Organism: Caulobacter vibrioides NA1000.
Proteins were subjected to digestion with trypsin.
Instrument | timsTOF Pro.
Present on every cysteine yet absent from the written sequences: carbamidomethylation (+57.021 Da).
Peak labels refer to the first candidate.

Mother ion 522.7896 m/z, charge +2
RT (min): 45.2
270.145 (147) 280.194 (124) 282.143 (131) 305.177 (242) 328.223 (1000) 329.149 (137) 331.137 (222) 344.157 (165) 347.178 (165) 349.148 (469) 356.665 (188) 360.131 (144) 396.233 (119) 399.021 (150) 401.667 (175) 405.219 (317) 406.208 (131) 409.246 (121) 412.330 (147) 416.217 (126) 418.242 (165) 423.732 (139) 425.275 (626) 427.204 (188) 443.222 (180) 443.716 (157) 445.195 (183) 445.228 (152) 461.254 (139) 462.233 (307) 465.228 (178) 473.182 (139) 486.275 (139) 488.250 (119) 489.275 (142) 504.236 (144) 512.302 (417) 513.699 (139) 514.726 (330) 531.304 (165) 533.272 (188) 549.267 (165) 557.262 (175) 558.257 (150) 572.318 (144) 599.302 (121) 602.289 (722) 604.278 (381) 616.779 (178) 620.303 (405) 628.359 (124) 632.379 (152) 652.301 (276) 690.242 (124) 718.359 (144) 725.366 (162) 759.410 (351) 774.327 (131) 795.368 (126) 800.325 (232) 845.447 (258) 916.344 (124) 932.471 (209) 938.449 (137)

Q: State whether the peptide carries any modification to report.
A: None.

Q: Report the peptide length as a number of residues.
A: 10 residues long.

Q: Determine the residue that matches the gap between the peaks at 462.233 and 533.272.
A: Gap of 71.039 observed, consistent with residue mass 71.037 for alanine (A).

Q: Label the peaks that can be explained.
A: 328.22 = y3 +PLV, 425.28 = y4 +P, 512.30 = y5 +S, 349.15 = b3 +ANY, 462.23 = b4 +L, 533.27 = b5 +A, 620.30 = b6 +S, 331.14 = b3-H2O, 602.29 = b6-H2O, 282.14 = int(SPP)

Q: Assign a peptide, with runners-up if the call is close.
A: ANYLASPPLV
Certainty: 0.99

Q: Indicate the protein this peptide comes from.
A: Aconitate hydratase (acnA, A0A0H3CE29), residues 547 to 556.

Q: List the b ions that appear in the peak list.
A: b3, b4, b5 and b6.

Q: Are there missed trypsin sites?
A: Count: 0.

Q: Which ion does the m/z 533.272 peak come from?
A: m/z 533.272 is labelled b5, which refers to the first 5 residues (ANYLA), charge 1+.